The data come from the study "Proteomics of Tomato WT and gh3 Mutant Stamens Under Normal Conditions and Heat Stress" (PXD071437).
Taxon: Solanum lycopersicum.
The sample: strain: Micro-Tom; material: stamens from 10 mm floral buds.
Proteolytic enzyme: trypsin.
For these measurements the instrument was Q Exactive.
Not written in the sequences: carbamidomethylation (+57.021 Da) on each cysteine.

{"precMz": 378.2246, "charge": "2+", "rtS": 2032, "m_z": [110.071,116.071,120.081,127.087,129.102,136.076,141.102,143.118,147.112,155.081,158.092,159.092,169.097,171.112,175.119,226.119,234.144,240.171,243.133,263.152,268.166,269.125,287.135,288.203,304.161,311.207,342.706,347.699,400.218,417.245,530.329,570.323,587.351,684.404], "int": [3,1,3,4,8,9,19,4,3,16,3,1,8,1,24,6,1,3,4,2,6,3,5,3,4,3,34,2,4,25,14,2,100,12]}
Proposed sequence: APGIIER
ID confidence: 0.99
Elemental formula: C33H58N10O10
Calculated mass: 754.4337 Da
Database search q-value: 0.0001
Precursor neutral mass: 754.435 Da
Stretches of unproven order: none
Fragment assignments: 587.351 y5; 342.706 y6^2; 417.245 y3; 175.119 y1; 141.102 a2; 155.081 internal PG; 530.329 y4; 684.404 y6; 169.097 b2; 268.166 internal PGI; 226.119 b3; 287.135 y2-NH3; 127.087 internal PG-CO; 304.161 y2; 143.118 internal GI-CO; 400.218 y3-NH3; 243.133 internal IE; 158.092 y1-NH3; 570.323 y5-NH3; 171.112 internal GI